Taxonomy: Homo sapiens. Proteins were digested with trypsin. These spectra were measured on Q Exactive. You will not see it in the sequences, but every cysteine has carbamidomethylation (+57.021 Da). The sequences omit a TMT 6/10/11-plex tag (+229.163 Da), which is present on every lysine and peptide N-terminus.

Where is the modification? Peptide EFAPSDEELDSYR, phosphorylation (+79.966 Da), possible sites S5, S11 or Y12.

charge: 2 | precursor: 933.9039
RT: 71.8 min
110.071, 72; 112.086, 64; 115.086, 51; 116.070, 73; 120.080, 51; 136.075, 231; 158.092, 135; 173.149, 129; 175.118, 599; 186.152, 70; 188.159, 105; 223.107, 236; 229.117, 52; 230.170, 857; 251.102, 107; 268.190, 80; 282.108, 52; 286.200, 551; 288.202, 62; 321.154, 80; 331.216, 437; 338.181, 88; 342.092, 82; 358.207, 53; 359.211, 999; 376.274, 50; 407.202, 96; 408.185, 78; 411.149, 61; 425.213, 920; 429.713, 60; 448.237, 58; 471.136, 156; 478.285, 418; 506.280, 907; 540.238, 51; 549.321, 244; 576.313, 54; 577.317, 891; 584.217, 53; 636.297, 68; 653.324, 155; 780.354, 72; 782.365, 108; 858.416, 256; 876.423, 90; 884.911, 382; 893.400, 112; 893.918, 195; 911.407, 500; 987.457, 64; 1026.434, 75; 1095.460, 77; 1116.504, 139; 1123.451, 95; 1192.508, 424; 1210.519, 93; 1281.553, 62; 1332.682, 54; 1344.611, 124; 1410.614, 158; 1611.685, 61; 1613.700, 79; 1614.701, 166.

Modification at S5 explains y3+ at 425.213, y5+ at 653.324 and y7+ at 911.407; modification at S11 does not. Placement on S5 fits y3+ at 425.213, y5+ at 653.324 and y7+ at 911.407; placement on Y12 does not. The position is S5, as in EFAPS[+79.9663]DEELDSYR.

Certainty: 0.99
Peak assignments:
y1+ +R 175.118
y2+ +Y 338.181
y3+ +S 425.213
y4+ +D 540.238
y5+ +L 653.324
y6+ +E 782.365
y7+ +E 911.407
y8+ +D 1026.434
b1+ +E 359.211
b2+ +F 506.280
b3+ +A 577.317
y1-NH3+ 158.092
y2-NH3+ 321.154
y3-H2O+ 407.202
y3-NH3+ 408.185
y5-NH3+ 636.297
y7-H2O+ 893.400
y9-H3PO4+ 1095.460
y10-H3PO4+ 1192.508
y12-H3PO4+ 1410.614
b6-H3PO4+ 858.416
b7-H3PO4+ 987.457
b8-H3PO4+ 1116.504
b10-H3PO4+ 1344.611
a1+ 331.216
a2+ 478.285
a3+ 549.321
prec-H3PO4++ 884.911
int(SY-CO) 223.107
int(LD) 229.117
int(SY) 251.102
imm(R-NH3) 112.086
imm(F) 120.080
imm(Y) 136.075
cleaved tag 230.170